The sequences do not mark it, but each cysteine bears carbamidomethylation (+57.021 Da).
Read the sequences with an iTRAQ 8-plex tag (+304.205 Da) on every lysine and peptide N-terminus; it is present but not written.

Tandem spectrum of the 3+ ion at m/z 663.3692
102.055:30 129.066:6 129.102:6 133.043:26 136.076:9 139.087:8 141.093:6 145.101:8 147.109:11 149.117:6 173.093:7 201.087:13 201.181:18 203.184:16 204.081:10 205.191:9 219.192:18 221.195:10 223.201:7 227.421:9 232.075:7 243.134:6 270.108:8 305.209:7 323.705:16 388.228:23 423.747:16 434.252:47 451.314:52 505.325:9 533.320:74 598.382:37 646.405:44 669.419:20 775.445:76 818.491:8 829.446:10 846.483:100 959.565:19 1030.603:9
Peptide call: EVIEAIAECAFK
Reliability: 0.99
Precursor mass error: -2.6 ppm; Explained intensity: 72%; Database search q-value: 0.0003
Matched peaks:
102.055 30 imm. E
129.066 6 ?
129.102 6 ?
133.043 26 imm. C(cam)
136.076 9 ?
139.087 8 ?
141.093 6 ?
145.101 8 ?
147.109 11 ?
149.117 6 ?
173.093 7 ?
201.087 13 int EA
201.181 18 ?
203.184 16 ?
204.081 10 ?
205.191 9 ?
219.192 18 ?
221.195 10 ?
223.201 7 ?
227.421 9 ?
232.075 7 int CA
243.134 6 int IE
270.108 8 ?
305.209 7 intact tag
323.705 16 ?
388.228 23 ?
423.747 16 ?
434.252 47 b1
451.314 52 y1
505.325 9 a2
533.320 74 b2
598.382 37 y2
646.405 44 b3
669.419 20 y3
775.445 76 b4
818.491 8 a5
829.446 10 y4
846.483 100 b5
959.565 19 b6
1030.603 9 b7

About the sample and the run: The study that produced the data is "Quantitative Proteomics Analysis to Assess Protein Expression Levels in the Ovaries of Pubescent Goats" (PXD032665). Sample species: Capra hircus. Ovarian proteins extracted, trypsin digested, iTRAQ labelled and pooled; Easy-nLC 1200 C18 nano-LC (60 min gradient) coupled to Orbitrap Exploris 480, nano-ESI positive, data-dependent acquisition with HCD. Experimental condition: strain: Anhui white goat; material: ovary; itraq mix: prepubertal and pubertal ovaries. Digest: trypsin.